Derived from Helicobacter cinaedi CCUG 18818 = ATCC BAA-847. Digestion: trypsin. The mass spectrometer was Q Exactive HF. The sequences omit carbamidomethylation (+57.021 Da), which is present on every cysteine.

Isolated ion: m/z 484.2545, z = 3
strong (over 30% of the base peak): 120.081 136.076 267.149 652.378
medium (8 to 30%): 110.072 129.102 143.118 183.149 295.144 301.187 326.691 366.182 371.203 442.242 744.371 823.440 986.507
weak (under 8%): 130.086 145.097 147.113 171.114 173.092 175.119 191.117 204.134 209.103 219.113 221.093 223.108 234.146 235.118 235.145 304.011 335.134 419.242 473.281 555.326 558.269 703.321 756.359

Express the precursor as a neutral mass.
The m/z less the proton mass (1.00728), all multiplied by 3, is 1449.742 Da.

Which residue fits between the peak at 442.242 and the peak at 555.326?
The spacing comes out at 113.084. That corresponds to leucine or isoleucine (L/I), residue mass 113.084.

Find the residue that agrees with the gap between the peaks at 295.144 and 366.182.
Between the peaks lies a gap of 71.038, matching alanine (A), for which the residue mass is 71.037.

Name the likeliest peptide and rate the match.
{"FFAVYGNPIAHSK": 0.99}

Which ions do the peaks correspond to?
{"imm(H)": 110.072, "imm(F)": 120.081, "y(1)-H2O": 129.102, "y(1)-NH3": 130.086, "imm(Y)": 136.076, "AV-CO internal": 143.118, "y(1)": 147.113, "AV internal": 171.114, "FA-CO internal": 191.117, "AH internal": 209.103, "FA internal": 219.113, "YG internal": 221.093, "y(2)": 234.146, "a(2)": 267.149, "b(2)": 295.144, "y(6) 2+": 326.691, "YGN internal": 335.134, "b(3)": 366.182, "y(3)": 371.203, "PIAH internal": 419.242, "y(4)": 442.242, "y(5)": 555.326, "y(6)": 652.378, "y(8)": 823.440, "y(9)": 986.507}

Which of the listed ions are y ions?
y1, y2, y3, y4, y5, y6, y8 and y9.

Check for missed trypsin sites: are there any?
No missed sites.

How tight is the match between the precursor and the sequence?
Error in ppm: +0.8 (calculated m/z 484.2541).

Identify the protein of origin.
Shikimate dehydrogenase (NADP(+)) (aroE, A0AAI8QI64), residues 4 to 16.